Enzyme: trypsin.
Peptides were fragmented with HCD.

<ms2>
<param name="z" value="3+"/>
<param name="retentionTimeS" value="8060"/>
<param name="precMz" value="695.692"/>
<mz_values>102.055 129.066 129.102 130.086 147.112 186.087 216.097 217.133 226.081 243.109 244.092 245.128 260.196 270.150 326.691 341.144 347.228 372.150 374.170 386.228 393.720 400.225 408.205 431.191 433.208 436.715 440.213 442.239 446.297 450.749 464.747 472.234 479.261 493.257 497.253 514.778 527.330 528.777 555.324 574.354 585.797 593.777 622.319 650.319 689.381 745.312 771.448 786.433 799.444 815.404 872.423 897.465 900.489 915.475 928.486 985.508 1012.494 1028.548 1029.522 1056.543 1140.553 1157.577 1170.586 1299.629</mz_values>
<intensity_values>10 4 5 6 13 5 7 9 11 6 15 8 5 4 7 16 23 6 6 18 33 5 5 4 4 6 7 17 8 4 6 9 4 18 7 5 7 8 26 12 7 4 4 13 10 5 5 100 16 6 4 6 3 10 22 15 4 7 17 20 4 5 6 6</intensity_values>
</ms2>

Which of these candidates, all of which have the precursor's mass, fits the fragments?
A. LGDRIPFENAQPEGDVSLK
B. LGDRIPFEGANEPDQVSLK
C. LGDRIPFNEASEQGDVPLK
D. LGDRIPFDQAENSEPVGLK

Pick B, LGDRIPFEGANEPDQVSLK. Ion types: b and y; matched: 12 for A, 26 for B, 7 for C and 7 for D.

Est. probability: 0.99
Fragment matches: 786.433 y7; 393.720 y7(2+); 555.324 b5; 347.228 y3; 928.486 b8; 1056.543 b10; 493.257 b9(2+); 442.239 b4; 1029.522 y9; 799.444 b7; 341.144 int. NEP; 985.508 b9; 244.092 int. NE; 147.112 y1; 650.319 b12(2+); 574.354 y5; 226.081 int. NE-H2O; 689.381 y6; 102.055 imm. E; 915.475 y8; 217.133 int. PF-CO; 245.128 int. PF; 446.297 y4; 528.777 b10(2+); 527.330 a5; 440.213 int. PDQV; 585.797 b11(2+); 1028.548 a10; 326.691 b6(2+); 216.097 int. NE-CO; 464.747 b8(2+); 374.170 int. PFE; 372.150 int. EGAN; 1299.629 b12; 1170.586 b11; 130.086 y1-NH3; 243.109 int. GAN; 897.465 y8-H2O; 186.087 int. AN; 400.225 b7(2+); 1157.577 y11; 260.196 y2; 771.448 a7; 129.102 y1-H2O; 1012.494 y9-NH3; 129.066 int. GA; 1140.553 y11-NH3; 431.191 int. PFEG; 900.489 a8